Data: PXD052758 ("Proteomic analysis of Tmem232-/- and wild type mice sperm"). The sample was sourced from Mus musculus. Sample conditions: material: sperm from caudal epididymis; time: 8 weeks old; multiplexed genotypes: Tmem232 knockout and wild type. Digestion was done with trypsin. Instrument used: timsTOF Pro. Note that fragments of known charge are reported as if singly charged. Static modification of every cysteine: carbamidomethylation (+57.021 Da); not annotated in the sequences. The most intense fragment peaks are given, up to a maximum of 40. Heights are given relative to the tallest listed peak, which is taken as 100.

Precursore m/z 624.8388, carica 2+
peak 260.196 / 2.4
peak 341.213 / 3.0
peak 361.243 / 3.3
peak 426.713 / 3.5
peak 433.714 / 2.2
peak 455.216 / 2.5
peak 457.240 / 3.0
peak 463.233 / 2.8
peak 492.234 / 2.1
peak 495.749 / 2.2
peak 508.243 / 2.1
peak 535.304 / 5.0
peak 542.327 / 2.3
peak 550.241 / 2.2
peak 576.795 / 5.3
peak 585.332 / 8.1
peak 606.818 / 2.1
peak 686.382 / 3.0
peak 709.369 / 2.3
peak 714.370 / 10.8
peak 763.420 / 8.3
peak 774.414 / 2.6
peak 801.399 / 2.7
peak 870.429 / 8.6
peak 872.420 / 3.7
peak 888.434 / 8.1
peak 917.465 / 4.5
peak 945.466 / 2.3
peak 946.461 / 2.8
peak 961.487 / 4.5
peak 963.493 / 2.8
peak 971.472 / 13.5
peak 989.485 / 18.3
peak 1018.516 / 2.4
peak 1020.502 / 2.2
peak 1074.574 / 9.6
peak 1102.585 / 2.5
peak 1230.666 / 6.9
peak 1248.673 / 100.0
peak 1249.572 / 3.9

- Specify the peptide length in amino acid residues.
  Residue count: 11.

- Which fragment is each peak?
  260.196 y2, 361.243 y3, 455.216 b4-NH3, 535.304 y5, 585.332 b5, 686.382 a6, 714.370 b6, 801.399 b7, 870.429 b8-H2O, 888.434 b8, 961.487 a9, 971.472 b9-H2O, 989.485 b9, 1248.673 parent

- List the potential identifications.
  VRDTLESSTLK
Probability correct: 0.99
Alternative assignments: none found